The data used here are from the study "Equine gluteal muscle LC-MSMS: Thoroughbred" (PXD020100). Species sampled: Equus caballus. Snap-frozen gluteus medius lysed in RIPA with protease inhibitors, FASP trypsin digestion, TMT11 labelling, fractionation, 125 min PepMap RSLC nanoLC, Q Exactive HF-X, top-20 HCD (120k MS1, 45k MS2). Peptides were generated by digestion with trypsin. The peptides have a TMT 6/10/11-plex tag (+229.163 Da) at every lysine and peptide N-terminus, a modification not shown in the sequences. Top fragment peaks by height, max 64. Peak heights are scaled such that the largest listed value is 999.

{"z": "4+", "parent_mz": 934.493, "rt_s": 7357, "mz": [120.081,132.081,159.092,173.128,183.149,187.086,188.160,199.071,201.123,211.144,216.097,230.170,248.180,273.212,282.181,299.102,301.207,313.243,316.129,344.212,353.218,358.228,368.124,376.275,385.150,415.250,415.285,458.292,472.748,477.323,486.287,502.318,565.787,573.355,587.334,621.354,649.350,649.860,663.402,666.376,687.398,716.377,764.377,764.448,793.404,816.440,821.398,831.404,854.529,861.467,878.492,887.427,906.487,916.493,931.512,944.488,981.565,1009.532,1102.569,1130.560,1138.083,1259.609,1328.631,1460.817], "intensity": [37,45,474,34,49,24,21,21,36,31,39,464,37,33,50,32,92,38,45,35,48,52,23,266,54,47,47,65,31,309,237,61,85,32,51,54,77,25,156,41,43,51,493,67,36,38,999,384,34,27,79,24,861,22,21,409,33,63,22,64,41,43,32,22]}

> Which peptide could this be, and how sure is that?
NAATEDLWESLENASGKPIAAVMNTWTK [confident, 99%]

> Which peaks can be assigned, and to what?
[(159.09, "immonium W"), (173.13, "int. SL-CO"), (183.15, "int. PI-CO"), (201.12, "int. SL"), (211.14, "int. PI"), (216.10, "int. NT"), (230.17, "whole tag"), (282.18, "int. PIA"), (316.13, "int. WE"), (344.21, "b_1"), (353.22, "int. PIAA"), (376.28, "y_1"), (415.25, "b_2"), (415.29, "int. GK"), (458.29, "a_3"), (477.32, "y_2"), (486.29, "b_3"), (502.32, "int. SGK"), (573.36, "int. ASGK"), (587.33, "b_4"), (663.40, "y_3"), (716.38, "b_5"), (764.45, "y_4"), (831.40, "b_6"), (861.47, "y_5-NH3"), (878.49, "y_5"), (916.49, "a_7"), (944.49, "b_7"), (981.57, "y_14++"), (1009.53, "y_6"), (1102.57, "a_8"), (1130.56, "b_8"), (1138.08, "b_17++"), (1259.61, "b_9"), (1328.63, "b_10-H2O"), (1460.82, "y_11")]

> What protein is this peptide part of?
Aminopeptidase (NPEPPS, A0A5F5PJE0), residues 514 to 541.

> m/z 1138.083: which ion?
The ion b_17++ gives the peak at m/z 1138.083; it corresponds to the first 17 residues (NAATEDLWESLENASGK), charge 2+.

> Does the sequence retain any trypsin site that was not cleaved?
No missed sites.

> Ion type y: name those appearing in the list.
y1, y2, y3, y4, y5, y6, y11 and y14.